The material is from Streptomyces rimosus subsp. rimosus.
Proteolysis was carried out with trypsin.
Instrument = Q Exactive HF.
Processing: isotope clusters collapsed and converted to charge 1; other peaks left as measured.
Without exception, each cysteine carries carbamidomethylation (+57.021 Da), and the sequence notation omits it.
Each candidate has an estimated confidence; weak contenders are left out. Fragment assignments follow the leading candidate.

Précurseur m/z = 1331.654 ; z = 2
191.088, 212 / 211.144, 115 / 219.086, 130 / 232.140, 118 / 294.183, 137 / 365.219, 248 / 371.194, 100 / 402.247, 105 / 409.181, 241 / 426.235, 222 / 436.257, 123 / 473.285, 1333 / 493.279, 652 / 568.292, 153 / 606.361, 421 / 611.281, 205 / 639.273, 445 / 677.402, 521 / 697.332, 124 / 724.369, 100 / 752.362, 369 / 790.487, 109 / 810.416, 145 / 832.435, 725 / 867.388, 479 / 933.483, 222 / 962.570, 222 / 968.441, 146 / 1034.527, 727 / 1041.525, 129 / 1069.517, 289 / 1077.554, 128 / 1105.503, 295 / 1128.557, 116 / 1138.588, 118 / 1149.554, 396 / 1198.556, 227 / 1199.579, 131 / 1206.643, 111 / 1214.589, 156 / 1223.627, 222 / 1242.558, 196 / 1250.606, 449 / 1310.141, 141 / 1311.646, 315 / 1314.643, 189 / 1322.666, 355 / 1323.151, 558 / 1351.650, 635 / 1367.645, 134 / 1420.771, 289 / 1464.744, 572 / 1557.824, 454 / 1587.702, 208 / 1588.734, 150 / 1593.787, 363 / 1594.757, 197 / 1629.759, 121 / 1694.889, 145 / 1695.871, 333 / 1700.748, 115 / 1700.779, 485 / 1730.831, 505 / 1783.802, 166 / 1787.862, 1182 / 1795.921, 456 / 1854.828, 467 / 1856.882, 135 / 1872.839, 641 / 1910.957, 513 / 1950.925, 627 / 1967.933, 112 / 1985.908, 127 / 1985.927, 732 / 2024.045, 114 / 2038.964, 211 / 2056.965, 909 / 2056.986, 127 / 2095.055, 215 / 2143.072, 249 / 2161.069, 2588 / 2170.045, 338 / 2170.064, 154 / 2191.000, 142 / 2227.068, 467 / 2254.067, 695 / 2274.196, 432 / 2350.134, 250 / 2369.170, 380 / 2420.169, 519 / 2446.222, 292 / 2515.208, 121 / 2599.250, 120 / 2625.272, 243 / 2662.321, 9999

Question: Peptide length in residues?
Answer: 25 amino acid residues.

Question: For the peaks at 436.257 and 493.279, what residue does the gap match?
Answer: Gap of 57.022 observed, consistent with residue mass 57.021 for glycine (G).

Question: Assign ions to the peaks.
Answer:
y2	294.183
y3	365.219
y4	436.257
y5	493.279
y6	606.361
a6	611.281
b6	639.273
y7	677.402
a7	724.369
b7	752.362
y8	790.487
b8	867.388
y10	962.570
b9	968.441
b10	1105.503
b22++	1149.554
y12	1206.643
y23++	1223.627
b11	1242.558
prec-H2O++	1322.666
prec-NH3++	1323.151
y14	1420.771
y15	1557.824
y16	1694.889
b15	1700.748
b16-H2O	1783.802
y17	1795.921
b17-H2O	1854.828
b17	1872.839
y18	1910.957
b18-H2O	1967.933
b18	1985.927
y19	2024.045
b19-H2O	2038.964
b19	2056.965
y20-H2O	2143.072
b20	2170.045
b21	2227.068
y21	2274.196
b23	2369.170
y23	2446.222
prec	2662.321

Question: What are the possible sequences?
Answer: TDGDLHIDTHHTIEDTALALGAAFK
Reliability: 99%

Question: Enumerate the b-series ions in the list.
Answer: b6, b7, b8, b9, b10, b11, b15, b17, b18, b19, b20, b21, b22 and b23.